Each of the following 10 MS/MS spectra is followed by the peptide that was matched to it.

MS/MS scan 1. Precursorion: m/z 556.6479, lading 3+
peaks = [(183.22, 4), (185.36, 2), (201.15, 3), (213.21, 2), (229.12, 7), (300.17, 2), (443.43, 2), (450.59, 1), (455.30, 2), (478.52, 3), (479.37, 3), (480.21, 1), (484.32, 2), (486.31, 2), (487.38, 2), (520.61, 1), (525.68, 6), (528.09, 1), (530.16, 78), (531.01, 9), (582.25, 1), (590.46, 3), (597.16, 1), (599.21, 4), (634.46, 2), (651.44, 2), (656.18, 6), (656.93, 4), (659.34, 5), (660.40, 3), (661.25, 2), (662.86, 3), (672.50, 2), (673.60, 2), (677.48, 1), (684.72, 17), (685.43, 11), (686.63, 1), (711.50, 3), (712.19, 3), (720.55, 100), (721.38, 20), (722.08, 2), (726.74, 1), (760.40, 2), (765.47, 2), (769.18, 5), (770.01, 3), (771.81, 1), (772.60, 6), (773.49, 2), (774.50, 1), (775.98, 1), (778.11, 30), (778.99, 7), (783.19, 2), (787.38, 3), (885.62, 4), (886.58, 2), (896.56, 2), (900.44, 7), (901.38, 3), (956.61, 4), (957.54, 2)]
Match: LDAGNQLALIEELHK(+4)
Chance of being right: 99%
Matched intensity: 65%; Backbone bonds with an ion: 9 of 14; Protein's organism: Homo sapiens
What each peak is: y4 (530.16); y5 +E (659.34); y6 +I (772.60); y7 +L (885.62); y7 2+ (443.43); y8 +A (956.61); y12 2+ (684.72); y13 2+ +A (720.55); y14 2+ +D (778.11); b2 +LD (229.12); b12 2+ (634.46); y4 isotope (531.01); y5 isotope (660.40); y6 isotope (773.49); y7 isotope (886.58); y8 isotope (957.54)

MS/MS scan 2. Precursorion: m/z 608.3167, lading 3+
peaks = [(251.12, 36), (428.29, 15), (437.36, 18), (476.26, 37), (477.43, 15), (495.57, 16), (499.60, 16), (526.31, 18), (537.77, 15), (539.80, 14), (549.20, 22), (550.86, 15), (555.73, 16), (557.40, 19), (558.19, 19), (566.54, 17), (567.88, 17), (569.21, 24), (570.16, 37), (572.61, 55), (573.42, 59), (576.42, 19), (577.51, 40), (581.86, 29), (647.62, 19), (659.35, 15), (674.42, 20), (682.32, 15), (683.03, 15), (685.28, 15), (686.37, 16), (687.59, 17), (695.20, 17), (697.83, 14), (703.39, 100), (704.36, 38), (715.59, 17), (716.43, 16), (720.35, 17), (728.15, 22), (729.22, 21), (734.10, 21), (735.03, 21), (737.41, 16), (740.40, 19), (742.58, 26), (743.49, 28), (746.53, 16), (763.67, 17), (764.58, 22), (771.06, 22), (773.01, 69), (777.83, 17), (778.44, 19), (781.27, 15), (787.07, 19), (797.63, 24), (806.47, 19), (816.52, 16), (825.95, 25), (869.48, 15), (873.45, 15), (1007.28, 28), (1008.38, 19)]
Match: DYNK(+8)YEEGINIHLAK(+8)
Chance of being right: 99%
Matched intensity: 32%; Backbone bonds with an ion: 7 of 14; Protein's organism: Homo sapiens
What each peak is: y4 (476.26); y6 +NI (703.39); y7 +I (816.52); y8 +G (873.45); y8 2+ (437.36); y10 2+ +EE (566.54); y13 2+ +NK(+8)Y (773.01); y14 3+ +Y (570.16); b8 (1007.28); b11 2+ +INI (674.42); y6-NH3 (686.37); a2 (251.12); y4 isotope (477.43); y6 isotope (704.36); b8 isotope (1008.38)

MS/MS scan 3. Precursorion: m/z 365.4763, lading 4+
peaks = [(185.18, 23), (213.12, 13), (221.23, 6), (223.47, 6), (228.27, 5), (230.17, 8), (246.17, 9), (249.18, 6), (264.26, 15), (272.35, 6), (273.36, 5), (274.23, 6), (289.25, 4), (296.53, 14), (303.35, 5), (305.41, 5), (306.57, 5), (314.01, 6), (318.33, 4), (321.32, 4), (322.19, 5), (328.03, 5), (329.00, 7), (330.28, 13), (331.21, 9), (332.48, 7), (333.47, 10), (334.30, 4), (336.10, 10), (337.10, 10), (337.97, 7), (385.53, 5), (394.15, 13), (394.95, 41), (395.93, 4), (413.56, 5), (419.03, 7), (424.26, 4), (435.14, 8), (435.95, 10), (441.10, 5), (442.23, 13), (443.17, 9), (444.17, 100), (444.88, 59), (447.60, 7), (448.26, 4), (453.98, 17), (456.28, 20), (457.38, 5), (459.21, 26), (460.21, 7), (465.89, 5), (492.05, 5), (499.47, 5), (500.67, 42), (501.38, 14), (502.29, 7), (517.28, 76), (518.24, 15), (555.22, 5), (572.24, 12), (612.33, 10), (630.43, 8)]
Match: VSGSQIVDIDK(+4)R(+6)K(+4)
Chance of being right: 99%
Matched intensity: 29%; Backbone bonds with an ion: 3 of 12; Protein's organism: Homo sapiens
What each peak is: y6 2+ (394.95); y7 2+ +V (444.17); y8 2+ +I (500.67); b5 (459.21); b6 +I (572.24); b7 2+ +V (336.10); b5 isotope (460.21)

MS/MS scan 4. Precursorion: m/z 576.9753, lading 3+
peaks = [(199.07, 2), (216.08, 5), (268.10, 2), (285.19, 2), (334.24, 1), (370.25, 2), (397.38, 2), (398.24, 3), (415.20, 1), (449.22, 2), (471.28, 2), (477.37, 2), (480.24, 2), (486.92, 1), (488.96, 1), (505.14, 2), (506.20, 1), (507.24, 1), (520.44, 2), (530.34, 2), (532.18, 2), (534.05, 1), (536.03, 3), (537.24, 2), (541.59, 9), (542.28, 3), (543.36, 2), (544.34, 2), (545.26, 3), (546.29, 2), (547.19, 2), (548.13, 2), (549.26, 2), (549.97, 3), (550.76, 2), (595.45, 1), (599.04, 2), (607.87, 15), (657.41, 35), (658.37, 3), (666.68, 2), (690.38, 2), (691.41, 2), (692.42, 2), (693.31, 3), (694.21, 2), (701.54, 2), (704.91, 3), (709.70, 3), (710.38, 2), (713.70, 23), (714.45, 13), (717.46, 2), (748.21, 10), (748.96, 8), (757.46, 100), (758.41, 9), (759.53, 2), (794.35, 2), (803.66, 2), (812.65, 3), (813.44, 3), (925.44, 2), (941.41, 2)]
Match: SQSIVSSVFSEAWK(+8)R(+10)
Chance of being right: 99%
Matched intensity: 54%; Backbone bonds with an ion: 5 of 14; Protein's organism: Homo sapiens
What each peak is: y7 (941.41); y7 2+ (471.28); y10 2+ +SSV (607.87); y11 2+ +V (657.41); y12 2+ +I (713.70); y13 2+ +S (757.46); b2 +SQ (216.08)

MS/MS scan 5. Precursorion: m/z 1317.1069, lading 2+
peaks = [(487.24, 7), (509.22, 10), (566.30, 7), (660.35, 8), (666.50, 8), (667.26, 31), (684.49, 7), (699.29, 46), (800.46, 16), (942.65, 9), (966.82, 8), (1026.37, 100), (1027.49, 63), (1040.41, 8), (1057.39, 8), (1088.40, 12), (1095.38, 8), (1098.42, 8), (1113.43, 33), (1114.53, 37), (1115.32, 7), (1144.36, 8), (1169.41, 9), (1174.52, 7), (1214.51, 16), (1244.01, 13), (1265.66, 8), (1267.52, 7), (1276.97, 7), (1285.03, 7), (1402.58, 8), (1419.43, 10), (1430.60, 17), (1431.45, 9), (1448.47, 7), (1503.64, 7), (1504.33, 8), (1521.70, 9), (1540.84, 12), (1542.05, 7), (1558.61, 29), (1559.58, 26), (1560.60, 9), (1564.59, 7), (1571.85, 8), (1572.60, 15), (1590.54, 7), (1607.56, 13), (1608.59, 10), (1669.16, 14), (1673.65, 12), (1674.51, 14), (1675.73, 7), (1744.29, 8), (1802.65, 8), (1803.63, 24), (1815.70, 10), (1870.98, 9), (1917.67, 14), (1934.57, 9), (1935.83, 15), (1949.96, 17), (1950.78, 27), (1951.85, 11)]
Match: QSQIQVFEDGADTTSPETPDSSASK(+8)
Chance of being right: 90%
Matched intensity: 62%; Backbone bonds with an ion: 11 of 24; Protein's organism: Homo sapiens
What each peak is: y5 (487.24); y7 +PD (699.29); y8 +T (800.46); y10 +PE (1026.37); y11 +S (1113.43); y12 +T (1214.51); y14 +DT (1430.60); y16 +GA (1558.61); y17 +D (1673.65); y18 +E (1802.65); y19 +F (1949.96); b6 (684.49); b13 (1419.43); b15 +TS (1607.56); y11-H2O (1095.38); y24-H2O 2+ (1244.01); b6-NH3 (667.26); b9-H2O (1057.39); b10-H2O (1114.53); b13-NH3 (1402.58); b14-NH3 (1503.64); b15-NH3 (1590.54); b17-H2O (1815.70); y10 isotope (1027.49); y14 isotope (1431.45); y16 isotope (1559.58); b15 isotope (1608.59); y17 isotope (1674.51)

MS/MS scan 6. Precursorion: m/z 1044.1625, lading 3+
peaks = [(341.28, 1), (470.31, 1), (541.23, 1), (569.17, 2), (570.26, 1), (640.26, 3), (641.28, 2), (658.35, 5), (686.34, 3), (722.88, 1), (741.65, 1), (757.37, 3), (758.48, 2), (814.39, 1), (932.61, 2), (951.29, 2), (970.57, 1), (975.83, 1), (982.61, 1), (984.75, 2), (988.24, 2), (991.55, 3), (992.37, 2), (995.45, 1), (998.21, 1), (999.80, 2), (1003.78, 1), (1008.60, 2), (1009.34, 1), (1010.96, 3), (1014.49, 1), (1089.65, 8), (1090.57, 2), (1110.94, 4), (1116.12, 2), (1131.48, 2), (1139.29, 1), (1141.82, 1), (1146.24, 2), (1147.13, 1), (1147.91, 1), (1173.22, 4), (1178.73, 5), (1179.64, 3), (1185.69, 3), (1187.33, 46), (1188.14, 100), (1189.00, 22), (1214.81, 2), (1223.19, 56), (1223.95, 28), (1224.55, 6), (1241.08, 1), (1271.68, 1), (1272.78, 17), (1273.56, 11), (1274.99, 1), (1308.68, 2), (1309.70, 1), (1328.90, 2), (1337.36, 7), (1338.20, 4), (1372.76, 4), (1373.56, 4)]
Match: VSAEAEVAPVSPEVTQEVVEEHC(cam)ASPEDK(+8)
Chance of being right: 90%
Matched intensity: 38%; Backbone bonds with an ion: 6 of 28; Protein's organism: Homo sapiens
What each peak is: y19 2+ (1089.65); y21 2+ +PV (1187.33); y22 2+ +A (1223.19); y23 2+ +V (1272.78); y24 2+ +E (1337.36); y25 2+ +A (1372.76); b7 (686.34); b8 +A (757.37); y21-H2O 2+ (1178.73); a7 (658.35); b8 isotope (758.48)

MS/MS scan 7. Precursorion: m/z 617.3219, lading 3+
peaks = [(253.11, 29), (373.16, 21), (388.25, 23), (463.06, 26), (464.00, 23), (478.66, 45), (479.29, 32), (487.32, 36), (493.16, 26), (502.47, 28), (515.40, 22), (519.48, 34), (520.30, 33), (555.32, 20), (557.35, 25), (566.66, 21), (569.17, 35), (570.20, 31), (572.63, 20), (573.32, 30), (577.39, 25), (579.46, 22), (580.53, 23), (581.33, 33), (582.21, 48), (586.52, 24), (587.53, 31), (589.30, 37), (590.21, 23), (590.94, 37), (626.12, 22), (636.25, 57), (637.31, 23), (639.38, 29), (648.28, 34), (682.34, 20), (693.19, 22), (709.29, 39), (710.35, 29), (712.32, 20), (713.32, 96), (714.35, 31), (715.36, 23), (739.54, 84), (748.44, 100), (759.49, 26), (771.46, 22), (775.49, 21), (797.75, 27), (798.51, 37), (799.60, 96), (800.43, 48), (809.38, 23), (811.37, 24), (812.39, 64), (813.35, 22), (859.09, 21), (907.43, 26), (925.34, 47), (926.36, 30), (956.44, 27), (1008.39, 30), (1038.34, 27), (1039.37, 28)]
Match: DHPALNYNIVSGPPSHK(+4)
Chance of being right: 99%
Matched intensity: 30%; Backbone bonds with an ion: 6 of 16; Protein's organism: Homo sapiens
What each peak is: y7 (713.32); y8 +V (812.39); y10 +NI (1039.37); y15 2+ (799.60); b2 +DH (253.11); b6 (648.28); b7 +Y (811.37); b8 +N (925.34); b9 +I (1038.34); y16-H2O 2+ (859.09); b8 2+ or y9 2+ (463.06); y5 or b10 2+ (569.17); y9-H2O or b8-H2O (907.43); y7 isotope (714.35); y8 isotope (813.35); b8 isotope (926.36)

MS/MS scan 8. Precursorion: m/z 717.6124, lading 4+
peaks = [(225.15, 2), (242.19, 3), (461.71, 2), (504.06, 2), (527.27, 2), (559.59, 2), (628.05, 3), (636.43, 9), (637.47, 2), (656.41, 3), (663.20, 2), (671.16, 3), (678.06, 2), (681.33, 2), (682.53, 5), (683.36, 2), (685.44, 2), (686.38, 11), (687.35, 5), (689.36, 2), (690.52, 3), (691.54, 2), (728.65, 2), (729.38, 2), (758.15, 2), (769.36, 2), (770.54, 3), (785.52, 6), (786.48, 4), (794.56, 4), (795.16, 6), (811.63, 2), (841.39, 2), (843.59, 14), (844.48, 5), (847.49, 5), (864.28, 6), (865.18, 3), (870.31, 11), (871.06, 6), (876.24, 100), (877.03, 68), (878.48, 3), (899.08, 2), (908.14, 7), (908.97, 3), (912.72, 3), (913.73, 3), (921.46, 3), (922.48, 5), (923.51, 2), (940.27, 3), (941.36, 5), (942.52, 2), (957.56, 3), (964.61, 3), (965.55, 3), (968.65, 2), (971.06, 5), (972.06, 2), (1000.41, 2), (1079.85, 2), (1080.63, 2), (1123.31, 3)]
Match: LQPFHSTELEDDAIYSVHVPAGLYR(+10)
Chance of being right: 99%
Matched intensity: 45%; Backbone bonds with an ion: 8 of 24; Protein's organism: Homo sapiens
What each peak is: y6 (686.38); y7 +V (785.52); y11 2+ (636.43); y13 2+ +AI (728.65); y15 2+ +DD (843.59); y16 2+ +E (908.14); y20 2+ (1123.31); y23 3+ +PFH (876.24); b2 +LQ (242.19); y23-H2O 3+ (870.31); y6 isotope (687.35); y7 isotope (786.48)

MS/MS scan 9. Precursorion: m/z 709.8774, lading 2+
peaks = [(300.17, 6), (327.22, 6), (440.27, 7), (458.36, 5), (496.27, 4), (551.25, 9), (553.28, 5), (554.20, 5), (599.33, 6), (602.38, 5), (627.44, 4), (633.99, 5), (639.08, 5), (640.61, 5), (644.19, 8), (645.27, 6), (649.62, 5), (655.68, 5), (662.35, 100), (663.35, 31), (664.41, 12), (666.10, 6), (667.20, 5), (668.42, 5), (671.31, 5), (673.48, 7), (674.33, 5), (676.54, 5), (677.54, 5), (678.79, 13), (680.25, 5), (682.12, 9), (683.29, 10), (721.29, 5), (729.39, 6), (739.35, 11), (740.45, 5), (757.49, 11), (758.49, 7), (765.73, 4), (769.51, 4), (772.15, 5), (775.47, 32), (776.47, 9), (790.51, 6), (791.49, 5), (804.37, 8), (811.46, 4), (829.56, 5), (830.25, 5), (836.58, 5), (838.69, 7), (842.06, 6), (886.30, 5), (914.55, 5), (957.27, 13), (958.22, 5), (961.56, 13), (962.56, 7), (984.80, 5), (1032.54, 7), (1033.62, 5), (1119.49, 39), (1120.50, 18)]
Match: LWSAE(cam)IPNLYR
Chance of being right: 90%
Matched intensity: 54%; Backbone bonds with an ion: 5 of 10; Protein's organism: Escherichia coli
What each peak is: y5 (662.35); y6 +I (775.47); y7 +E(cam) (961.56); y8 +A (1032.54); y9 +S (1119.49); b2 +LW (300.17); b4 +SA (458.36); b5 +E(cam) (644.19); b6 +I (757.49); y9-H2O 2+ (551.25); b4-H2O (440.27); b6-H2O (739.35); y5 isotope (663.35); b6-H2O isotope (740.45); y6 isotope (776.47); y7 isotope (962.56); y8 isotope (1033.62); y9 isotope (1120.50)

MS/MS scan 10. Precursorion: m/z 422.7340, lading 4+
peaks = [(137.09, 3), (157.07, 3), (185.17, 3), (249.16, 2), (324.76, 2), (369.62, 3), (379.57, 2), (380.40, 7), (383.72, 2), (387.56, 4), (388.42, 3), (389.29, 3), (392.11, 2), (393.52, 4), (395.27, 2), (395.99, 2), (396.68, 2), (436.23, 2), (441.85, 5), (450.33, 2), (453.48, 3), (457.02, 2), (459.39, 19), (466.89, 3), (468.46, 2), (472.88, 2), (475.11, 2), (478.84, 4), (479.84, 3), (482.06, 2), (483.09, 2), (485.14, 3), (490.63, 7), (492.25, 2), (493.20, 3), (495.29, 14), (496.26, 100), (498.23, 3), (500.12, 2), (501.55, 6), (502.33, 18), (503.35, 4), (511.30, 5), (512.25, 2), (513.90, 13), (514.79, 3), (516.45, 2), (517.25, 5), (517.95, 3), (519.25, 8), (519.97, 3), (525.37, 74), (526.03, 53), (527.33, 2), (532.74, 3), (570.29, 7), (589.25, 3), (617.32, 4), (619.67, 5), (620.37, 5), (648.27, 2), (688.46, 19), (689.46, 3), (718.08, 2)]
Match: LAQHVK(+8)PEEHEQVK(+8)
Chance of being right: 99%
Matched intensity: 25%; Backbone bonds with an ion: 6 of 13; Protein's organism: Homo sapiens
What each peak is: y4 (511.30); y5 +H (648.27); y11 2+ (688.46); y11 3+ (459.39); y13 3+ +AQ (526.03); b2 +LA (185.17); b4 +QH (450.33); y8 2+ or y12 3+ (502.33)

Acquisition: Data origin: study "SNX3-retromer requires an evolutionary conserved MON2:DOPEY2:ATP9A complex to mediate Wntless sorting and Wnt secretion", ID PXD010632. Sample from Homo sapiens. Conditions of this sample: strain: RPE-1; material: cell lysate; extract: GFP nanotrap immunoprecipitation; silac channels: GFP (light), GFP-SNX3 (medium), GFP-SNX12 (heavy). The peptides result from digestion with trypsin. The mass spectrometer used was LTQ Orbitrap Velos, with CID as the fragmentation method. Fragment m/z values are accurate only to about 0.5.